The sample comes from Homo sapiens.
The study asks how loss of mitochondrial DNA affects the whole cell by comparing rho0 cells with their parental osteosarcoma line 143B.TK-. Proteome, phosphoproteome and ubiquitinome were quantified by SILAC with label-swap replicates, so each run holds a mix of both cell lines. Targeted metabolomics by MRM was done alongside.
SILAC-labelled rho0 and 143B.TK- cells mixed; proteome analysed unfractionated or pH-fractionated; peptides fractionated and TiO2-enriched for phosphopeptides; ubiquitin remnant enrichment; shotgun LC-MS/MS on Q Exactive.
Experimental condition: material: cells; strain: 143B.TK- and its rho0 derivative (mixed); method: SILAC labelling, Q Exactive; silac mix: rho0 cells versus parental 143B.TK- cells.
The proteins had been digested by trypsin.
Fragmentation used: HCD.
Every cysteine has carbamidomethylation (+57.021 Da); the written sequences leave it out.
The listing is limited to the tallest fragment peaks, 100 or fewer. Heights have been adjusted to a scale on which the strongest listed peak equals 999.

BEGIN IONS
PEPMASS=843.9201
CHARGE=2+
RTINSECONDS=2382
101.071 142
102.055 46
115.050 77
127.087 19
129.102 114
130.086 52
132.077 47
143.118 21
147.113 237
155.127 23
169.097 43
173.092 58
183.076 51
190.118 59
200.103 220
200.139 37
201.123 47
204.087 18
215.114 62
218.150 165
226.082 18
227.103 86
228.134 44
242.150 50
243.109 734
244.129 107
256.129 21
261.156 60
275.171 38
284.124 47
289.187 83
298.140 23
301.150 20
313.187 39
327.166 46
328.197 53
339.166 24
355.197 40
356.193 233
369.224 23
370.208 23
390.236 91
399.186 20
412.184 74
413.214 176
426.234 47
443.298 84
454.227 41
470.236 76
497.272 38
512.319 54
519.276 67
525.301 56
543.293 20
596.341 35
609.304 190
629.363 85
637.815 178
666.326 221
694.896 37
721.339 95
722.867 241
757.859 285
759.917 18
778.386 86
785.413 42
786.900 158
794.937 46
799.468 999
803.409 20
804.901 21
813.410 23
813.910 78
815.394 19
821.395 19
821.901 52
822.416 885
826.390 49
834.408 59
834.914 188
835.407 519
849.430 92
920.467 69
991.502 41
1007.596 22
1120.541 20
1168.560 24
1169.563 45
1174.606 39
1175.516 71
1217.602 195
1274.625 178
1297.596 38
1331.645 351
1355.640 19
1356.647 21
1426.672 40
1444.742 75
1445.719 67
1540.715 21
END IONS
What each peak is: 101.071 = imm Q; 102.055 = imm E; 115.050 = b1; 129.102 = y1-H2O; 130.086 = y1-NH3; 147.113 = y1; 173.092 = int(TA); 200.139 = y2-H2O; 201.123 = y2-NH3; 215.114 = a2; 218.150 = y2; 226.082 = b2-NH3; 227.103 = int(PE); 228.134 = int(LGG); 242.150 = int(QL); 243.109 = b2; 244.129 = int(TAA); 284.124 = int(GPE); 289.187 = y3; 298.140 = int(PEA); 328.197 = a3; 339.166 = b3-NH3; 356.193 = b3; 390.236 = y4; 413.214 = b4; 470.236 = b5; 497.272 = int(PEAAK); 519.276 = y5; 609.304 = y12²⁺; 637.815 = y13²⁺; 666.326 = y14²⁺; 721.339 = y7; 722.867 = y15²⁺; 778.386 = y16-NH3²⁺; 786.900 = y16²⁺; 834.914 = precursor-H2O²⁺; 835.407 = precursor-NH3²⁺; 849.430 = y8; 920.467 = y9; 991.502 = y10; 1120.541 = y11; 1168.560 = b12; 1217.602 = y12; 1274.625 = y13; 1297.596 = b13; 1331.645 = y14; 1540.715 = b16
Peptide call: [Carbamyl]-AQLGGPEAAKSDETAAK
Chance of being right: 99%
Mods: carbamylation on the N-terminus
Elemental formula: C69H115N21O28
Theoretical neutral mass: 1685.8220 Da
Cleavages seen: 15 of 16
Neutral mass: 1685.826 Da